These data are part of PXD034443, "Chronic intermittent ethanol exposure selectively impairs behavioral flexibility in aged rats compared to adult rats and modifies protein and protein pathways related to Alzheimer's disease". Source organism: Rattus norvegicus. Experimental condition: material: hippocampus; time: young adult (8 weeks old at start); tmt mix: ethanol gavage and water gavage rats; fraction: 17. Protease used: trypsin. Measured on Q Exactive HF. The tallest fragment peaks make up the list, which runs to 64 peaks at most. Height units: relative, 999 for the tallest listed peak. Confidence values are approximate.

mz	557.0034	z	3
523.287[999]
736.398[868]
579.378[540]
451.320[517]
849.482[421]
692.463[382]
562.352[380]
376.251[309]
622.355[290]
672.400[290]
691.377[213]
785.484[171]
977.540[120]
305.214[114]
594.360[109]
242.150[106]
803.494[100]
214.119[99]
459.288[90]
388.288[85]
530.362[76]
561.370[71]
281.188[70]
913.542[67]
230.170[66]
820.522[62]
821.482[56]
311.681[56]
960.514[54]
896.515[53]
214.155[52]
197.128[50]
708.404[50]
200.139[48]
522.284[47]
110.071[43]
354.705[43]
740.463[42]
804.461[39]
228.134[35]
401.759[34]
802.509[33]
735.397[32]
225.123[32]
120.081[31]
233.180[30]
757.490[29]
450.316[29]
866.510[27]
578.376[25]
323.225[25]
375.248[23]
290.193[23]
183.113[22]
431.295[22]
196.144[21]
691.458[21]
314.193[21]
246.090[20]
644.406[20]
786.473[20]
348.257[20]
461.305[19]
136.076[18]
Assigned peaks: 451.320 y1 +K[TMTpro]; 579.378 y2 +Q; 290.193 y2²⁺; 692.463 y3 +I; 820.522 y4 +Q; 376.251 b1 +[TMTpro]-A; 523.287 b2 +M[Oxidation]; 622.355 b3 +V; 736.398 b4 +N; 849.482 b5 +L; 977.540 b6 +Q; 561.370 y2-H2O; 562.352 y2-NH3; 802.509 y4-H2O; 803.494 y4-NH3; 459.288 b2-CH4SO; 672.400 b4-CH4SO; 785.484 b5-CH4SO; 913.542 b6-CH4SO; 960.514 b6-NH3; 348.257 a1; 594.360 a3; 708.404 a4; 821.482 a5; 200.139 int(NL-CO); 214.119 int(VN); 214.155 int(LQ-CO); 228.134 int(NL); 242.150 int(LQ); 305.214 intact tag
Sequences that fit:
  [TMTpro]-AM[Oxidation]VNLQIQK[TMTpro]	0.99
Modified residues: a TMTpro tag on the N-terminus, oxidation on M2 and a TMTpro tag on K9 | Formula: C61[13C]14H131N15[15N]4O20S | Calculated monoisotopic mass: 1667.9890 Da | Mass error: -0.4 ppm | Matched intensity: 82% | Bond coverage: 8 of 8 | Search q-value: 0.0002 | From protein: CDGSH iron-sulfur domain-containing protein 1 (Cisd1, B0K020) | Protein positions: 43-51